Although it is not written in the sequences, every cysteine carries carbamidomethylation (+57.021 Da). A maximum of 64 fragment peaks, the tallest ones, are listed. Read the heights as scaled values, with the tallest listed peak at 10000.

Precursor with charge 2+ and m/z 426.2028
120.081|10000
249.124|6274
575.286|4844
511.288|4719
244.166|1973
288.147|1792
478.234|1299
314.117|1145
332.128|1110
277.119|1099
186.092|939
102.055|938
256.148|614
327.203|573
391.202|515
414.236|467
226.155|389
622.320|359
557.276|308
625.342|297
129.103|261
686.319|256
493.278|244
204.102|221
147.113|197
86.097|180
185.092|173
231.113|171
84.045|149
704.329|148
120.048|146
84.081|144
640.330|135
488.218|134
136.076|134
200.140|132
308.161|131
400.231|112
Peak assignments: 147.113: y1 +K, 244.166: y2 +P, 391.202: y3 +M(ox), 478.234: y4 +S, 575.286: y5 +P, 288.147: y5++, 704.329: y6 +E, 277.119: b2 +FE, 129.103: y1-H2O, 226.155: y2-H2O, 327.203: y3-CH4SO, 414.236: y4-CH4SO, 511.288: y5-CH4SO, 557.276: y5-H2O, 256.148: y5-CH4SO++, 640.330: y6-CH4SO, 686.319: y6-H2O, 249.124: a2, 185.092: internal PS, 314.117: internal PSM(ox)-H2O, 332.128: internal PSM(ox), 84.045: imm. E-H2O, 84.081: imm. K-NH3, 102.055: imm. E, 120.081: imm. F
Proposed peptide: FEPSM(ox)PK, 99%
Modifications: oxidation on M5
Formula: C38H58N8O12S
Precursor mass error: +1.8 ppm
Explained intensity: 93%
Backbone bonds with an ion: 6 of 6
Neutral mass: 850.391 Da

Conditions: The sample material stems from Borreliella burgdorferi. The sample: run type: fraction series; strain: B31-5A4; extract: total proteome, high pH reversed-phase fractionation; fraction: fraction 12.